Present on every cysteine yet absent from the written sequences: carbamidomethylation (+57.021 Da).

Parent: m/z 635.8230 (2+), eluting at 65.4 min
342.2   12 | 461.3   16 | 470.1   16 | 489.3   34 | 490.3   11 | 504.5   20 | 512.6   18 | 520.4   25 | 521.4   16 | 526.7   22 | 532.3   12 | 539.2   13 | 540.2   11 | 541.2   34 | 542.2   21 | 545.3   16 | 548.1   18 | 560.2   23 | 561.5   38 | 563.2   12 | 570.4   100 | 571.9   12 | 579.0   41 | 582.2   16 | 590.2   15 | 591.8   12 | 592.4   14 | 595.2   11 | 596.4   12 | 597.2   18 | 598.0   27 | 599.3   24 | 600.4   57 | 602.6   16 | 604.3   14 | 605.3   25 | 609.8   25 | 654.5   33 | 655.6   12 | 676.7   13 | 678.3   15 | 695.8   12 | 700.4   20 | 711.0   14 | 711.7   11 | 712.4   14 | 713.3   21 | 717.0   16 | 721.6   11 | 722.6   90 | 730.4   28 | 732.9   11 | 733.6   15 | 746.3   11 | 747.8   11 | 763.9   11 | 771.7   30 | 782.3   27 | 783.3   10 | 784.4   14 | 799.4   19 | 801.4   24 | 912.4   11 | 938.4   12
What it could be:
#1 DPEQALQRNSL (prob. 99%)
Elemental formula: C52H87N17O20 | Intensity explained: 27% | Bonds covered: 6 of 10 | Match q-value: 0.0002 | From protein: Uncharacterized membrane protein C3B8.06 (SPBC3B8.06, O59714) | Order not fixed by the main ion series: D1-E3, L6-Q7, N9-S10
Fragment ions:
b3	342.2
b4	470.1
y4	489.3
y4 13C	490.3
b5	541.2
b10(2+)	570.4
y5-H2O	599.3
y6-H2O	712.4
y6	730.4
b7	782.3
b7 13C	783.3
y7-NH3	784.4
y7	801.4
b8	938.4

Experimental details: The material is from Schizosaccharomyces pombe OY26. Sample conditions: strain: oy26; material: whole cell lysate; extract: in-gel digest with AspN. The enzyme used for digestion was Asp-N. Instrument: LTQ Orbitrap Elite, CID. Fragments were measured at unit resolution, so match them within 0.5 m/z.